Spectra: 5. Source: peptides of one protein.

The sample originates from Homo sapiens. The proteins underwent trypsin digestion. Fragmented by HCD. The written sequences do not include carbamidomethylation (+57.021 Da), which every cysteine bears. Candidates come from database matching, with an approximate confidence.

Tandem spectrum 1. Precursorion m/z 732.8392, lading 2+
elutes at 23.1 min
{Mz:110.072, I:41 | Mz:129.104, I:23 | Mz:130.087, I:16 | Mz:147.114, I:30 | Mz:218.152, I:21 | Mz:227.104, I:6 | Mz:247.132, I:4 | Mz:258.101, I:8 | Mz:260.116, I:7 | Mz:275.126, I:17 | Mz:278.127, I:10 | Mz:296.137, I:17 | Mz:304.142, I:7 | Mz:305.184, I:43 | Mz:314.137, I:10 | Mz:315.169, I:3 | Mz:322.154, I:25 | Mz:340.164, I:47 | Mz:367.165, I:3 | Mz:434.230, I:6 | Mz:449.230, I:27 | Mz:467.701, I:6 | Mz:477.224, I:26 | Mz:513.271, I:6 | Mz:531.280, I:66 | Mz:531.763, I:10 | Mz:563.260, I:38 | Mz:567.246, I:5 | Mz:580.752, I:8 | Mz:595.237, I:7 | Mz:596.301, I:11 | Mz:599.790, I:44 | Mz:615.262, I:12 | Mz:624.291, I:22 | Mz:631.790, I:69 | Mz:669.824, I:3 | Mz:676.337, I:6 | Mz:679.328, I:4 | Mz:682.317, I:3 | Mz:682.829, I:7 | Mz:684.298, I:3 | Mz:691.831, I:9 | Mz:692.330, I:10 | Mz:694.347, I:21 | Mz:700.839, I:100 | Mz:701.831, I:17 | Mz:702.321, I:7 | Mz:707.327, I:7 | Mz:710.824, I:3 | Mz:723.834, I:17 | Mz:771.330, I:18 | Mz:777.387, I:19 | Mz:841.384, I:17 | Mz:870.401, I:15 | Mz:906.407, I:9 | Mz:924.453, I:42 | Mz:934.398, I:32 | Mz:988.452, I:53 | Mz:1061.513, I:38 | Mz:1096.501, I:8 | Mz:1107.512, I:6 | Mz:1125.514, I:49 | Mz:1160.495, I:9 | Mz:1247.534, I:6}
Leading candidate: TTHHFM[Oxidation]YPESAK [high, 99%]
Matched peaks:
y1	147.114
y2	218.152
y3	305.184
y4	434.230
y5	531.280
y6	694.347
y7	841.384
y8	988.452
y9	1125.514
y9^2	563.260
y10^2	631.790
y11^2	682.317
b3	340.164
b4	477.224
b5	624.291
b6	771.330
b7	934.398
b7^2	467.701
b9	1160.495
b9^2	580.752
b10	1247.534
y1-H2O	129.104
y1-NH3	130.087
y5-H2O	513.271
y6-H2O	676.337
y7-CH4SO	777.387
y8-CH4SO	924.453
y9-CH4SO	1061.513
y9-H2O	1107.512
y10-CH4SO^2	599.790
b3-H2O	322.154
b6-CH4SO	707.327
b7-CH4SO	870.401
b9-CH4SO	1096.501
b10-H2O^2	615.262
a4	449.230
a5	596.301
a7	906.407
precursor-CH4SO^2	700.839
precursor-H2O^2	723.834
int. PE	227.104
int. HH-CO	247.132
int. HH	275.126
int. PES	314.137
int. HFM[Oxidation]Y	595.237
Imm-H	110.072

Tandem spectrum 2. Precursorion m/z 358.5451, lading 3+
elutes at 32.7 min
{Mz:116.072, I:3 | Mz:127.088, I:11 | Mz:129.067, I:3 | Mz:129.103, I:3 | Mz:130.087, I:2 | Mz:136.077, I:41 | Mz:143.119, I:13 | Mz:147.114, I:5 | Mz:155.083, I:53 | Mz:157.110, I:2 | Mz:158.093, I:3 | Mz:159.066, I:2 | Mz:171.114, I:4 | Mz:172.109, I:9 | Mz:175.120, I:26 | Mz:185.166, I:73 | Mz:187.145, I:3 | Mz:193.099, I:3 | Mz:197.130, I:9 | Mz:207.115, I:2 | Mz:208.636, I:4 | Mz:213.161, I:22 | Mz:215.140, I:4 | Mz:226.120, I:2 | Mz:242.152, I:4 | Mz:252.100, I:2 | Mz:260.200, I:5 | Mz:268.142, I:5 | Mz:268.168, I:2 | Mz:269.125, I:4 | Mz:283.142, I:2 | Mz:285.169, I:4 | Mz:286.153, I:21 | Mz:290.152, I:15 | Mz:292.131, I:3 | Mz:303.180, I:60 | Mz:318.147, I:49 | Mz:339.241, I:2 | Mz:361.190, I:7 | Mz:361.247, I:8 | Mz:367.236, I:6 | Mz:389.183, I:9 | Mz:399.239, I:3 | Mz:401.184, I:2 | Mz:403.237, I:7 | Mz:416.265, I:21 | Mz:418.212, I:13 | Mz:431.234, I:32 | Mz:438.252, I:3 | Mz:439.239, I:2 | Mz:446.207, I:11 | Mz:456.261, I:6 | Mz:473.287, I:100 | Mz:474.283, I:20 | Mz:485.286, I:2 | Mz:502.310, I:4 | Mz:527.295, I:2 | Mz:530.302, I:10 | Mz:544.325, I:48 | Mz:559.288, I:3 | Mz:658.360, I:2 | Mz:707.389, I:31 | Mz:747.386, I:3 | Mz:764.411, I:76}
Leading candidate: LVPGYAGLQR [high, 99%]
Matched peaks:
y1	175.120
y2	303.180
y3	416.265
y3^2	208.636
y4	473.287
y5	544.325
y6	707.389
y7	764.411
y8^2	431.234
b2	213.161
b4	367.236
b5	530.302
b7	658.360
y1-H2O	157.110
y1-NH3	158.093
y2-H2O	285.169
y2-NH3	286.153
y3-NH3	399.239
y4-NH3	456.261
y5-NH3	527.295
y7-NH3	747.386
a2	185.166
a4	339.241
int. PG-CO	127.088
int. AG	129.067
int. GL-CO	143.119
int. PG	155.083
int. GL	171.114
int. VP	197.130
int. LQ	242.152
int. GYA	292.131
int. PGY	318.147
int. PGYA	389.183
int. PGYAG	446.207
int. PGYAGL	559.288
Imm-Y	136.077

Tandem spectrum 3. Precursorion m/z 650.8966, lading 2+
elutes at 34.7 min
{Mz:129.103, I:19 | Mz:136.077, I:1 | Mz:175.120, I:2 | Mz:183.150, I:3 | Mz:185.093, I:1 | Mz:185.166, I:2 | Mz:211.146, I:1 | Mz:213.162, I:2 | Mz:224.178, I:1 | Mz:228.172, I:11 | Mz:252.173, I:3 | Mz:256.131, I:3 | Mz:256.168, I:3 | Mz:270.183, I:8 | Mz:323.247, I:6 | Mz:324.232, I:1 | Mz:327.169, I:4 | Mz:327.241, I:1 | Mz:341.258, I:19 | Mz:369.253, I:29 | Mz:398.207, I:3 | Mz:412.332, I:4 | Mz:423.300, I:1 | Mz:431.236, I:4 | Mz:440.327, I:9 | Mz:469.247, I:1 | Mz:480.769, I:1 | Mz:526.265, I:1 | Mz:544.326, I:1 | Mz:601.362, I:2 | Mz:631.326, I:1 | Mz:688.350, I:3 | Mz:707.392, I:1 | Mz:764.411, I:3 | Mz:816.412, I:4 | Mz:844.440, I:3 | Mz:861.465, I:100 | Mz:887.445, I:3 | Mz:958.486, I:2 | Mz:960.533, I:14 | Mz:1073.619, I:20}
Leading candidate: VKLVPGYAGLQR [high, 99%]
Matched peaks:
y1	175.120
y5	544.326
y6	707.392
y7	764.411
y8	861.465
y8^2	431.236
y9	960.533
y9^2	480.769
y10	1073.619
y11^2	601.362
b2	228.172
b3	341.258
b4	440.327
y8-NH3	844.440
b2-NH3	211.146
b3-H2O	323.247
b3-NH3	324.232
b4-NH3	423.300
a4	412.332
int. LV-CO	185.166
int. LV	213.162
Imm-Y	136.077

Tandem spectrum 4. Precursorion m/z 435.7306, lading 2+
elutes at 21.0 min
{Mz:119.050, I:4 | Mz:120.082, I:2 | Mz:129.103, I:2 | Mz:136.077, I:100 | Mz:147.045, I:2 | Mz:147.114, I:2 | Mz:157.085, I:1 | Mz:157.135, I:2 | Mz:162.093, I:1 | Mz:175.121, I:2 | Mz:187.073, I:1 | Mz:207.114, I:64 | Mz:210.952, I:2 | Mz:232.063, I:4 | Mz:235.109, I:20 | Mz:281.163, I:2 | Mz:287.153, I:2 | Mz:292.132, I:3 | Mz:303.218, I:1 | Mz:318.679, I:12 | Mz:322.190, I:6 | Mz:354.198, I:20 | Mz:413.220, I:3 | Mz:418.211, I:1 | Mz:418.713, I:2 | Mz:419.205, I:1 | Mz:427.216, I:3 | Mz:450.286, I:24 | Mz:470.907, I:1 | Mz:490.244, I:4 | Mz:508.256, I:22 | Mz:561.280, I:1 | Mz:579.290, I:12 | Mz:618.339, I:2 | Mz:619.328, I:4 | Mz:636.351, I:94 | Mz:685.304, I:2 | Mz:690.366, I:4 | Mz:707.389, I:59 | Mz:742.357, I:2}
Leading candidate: YAGEFRK [high, 99%]
Matched peaks:
y1	147.114
y2	303.218
y3	450.286
y5	636.351
y5^2	318.679
y6	707.389
y6^2	354.198
b2	235.109
b3	292.132
y1-H2O	129.103
y4-H2O^2	281.163
y5-H2O	618.339
y5-NH3	619.328
y6-NH3	690.366
a2	207.114
precursor-NH3^2	427.216
int. GE	187.073
int. GEFR	490.244
Imm-F	120.082
Imm-Y	136.077

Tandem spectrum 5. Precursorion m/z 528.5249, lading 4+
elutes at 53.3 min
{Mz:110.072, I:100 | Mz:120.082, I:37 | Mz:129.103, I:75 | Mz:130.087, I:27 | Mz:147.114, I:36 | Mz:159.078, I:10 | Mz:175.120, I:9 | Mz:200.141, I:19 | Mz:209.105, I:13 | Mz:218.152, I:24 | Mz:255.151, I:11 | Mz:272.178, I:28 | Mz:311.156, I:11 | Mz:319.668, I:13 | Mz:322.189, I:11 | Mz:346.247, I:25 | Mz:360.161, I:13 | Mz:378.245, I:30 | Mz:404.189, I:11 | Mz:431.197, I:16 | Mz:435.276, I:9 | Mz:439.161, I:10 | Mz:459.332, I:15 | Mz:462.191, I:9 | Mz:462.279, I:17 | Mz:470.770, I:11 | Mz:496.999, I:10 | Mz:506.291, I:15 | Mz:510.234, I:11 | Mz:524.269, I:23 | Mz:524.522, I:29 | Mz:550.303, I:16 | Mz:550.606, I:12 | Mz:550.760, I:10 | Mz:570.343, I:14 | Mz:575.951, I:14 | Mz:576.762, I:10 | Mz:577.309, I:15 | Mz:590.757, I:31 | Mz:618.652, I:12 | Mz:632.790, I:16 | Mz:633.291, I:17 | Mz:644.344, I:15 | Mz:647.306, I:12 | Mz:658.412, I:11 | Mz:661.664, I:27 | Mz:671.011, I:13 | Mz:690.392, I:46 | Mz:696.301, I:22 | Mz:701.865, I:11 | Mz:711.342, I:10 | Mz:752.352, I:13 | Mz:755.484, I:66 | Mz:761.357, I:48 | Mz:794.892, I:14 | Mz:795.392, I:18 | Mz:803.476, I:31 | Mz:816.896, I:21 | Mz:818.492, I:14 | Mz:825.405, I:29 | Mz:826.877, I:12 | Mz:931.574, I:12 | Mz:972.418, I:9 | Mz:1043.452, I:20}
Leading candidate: KTGVHDADFEAHIIDMLAK [high, 99%]
Matched peaks:
y1	147.114
y2	218.152
y4	462.279
y5	577.309
y6	690.392
y7	803.476
y8^2	470.770
y9^2	506.291
y11^2	644.344
y12^2	701.865
y14^2	794.892
y15^3	575.951
y18^3	661.664
b6^2	319.668
b10^2	550.760
b13^2	711.342
b15^2	825.405
b15^3	550.606
y1-H2O	129.103
y1-NH3	130.087
y2-H2O	200.141
b6-NH3^2	311.156
b8-NH3^2	404.189
b15-NH3^2	816.896
precursor-NH3^4	524.269
int. TG	159.078
int. AH	209.105
int. AHI	322.189
int. IDM	360.161
int. DMLA	431.197
int. AHII	435.276
int. HDAD	439.161
Imm-H	110.072
Imm-F	120.082
precursor-NH3^4 iso1	524.522
y14^2 iso1	795.392

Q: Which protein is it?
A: CMP-N-acetylneuraminate-beta-galactosamide-alpha-2,3-sialyltransferase 2 (ST3GAL2, Q16842).

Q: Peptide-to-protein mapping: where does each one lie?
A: VKLVPGYAGLQR (48-59), LVPGYAGLQR (50-59), TTHHFMYPESAK (195-206), YAGEFRK (316-322), KTGVHDADFEAHIIDMLAK (322-340).

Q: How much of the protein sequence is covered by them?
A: The coverage comes to 49 of 350 residues, or 14%.